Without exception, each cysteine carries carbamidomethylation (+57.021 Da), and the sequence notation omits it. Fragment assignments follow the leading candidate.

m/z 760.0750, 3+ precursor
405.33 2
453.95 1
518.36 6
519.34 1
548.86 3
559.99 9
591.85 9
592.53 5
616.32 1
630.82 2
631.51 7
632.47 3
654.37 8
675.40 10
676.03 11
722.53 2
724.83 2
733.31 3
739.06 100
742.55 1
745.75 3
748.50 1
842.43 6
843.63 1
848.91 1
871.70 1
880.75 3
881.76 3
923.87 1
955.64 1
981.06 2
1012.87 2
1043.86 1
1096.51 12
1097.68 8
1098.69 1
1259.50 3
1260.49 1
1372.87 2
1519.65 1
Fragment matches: 518.36: y4 | 631.51: y5 | 591.85: y9(2+) | 675.40: y17(3+) | 880.75: b8 | 1096.51: b10 | 548.86: b10(2+) | 1259.50: b11 | 1372.87: b12 | 519.34: y4 13C | 632.47: y5 13C | 1097.68: b10 13C | 1260.49: b11 13C
Plausible peptides: {"[Delta:H(2)C(2)]-LDLAGRDLTDYLM[Oxidation]KILTER": "probable"}
Modifications: an acetaldehyde adduct on the N-terminus and oxidation on M13; Precursor mass error: -0.3 ppm; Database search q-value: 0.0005; Precursor neutral mass: 2277.203 Da; Residues the ladder does not order: L1-D2, L3-L8, T9-D10, M13-K14, L16-R19

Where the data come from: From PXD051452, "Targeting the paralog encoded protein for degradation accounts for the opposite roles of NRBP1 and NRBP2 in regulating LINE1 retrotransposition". The sample comes from Homo sapiens. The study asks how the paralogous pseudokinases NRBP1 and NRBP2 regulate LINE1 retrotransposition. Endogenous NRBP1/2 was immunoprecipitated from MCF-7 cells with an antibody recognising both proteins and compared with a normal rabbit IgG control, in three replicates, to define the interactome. Sample conditions: strain: MCF-7; material: cells; extract: immunoprecipitate, in-gel trypsin digest. The proteins underwent trypsin digestion. Fragment m/z values are accurate only to about 0.5.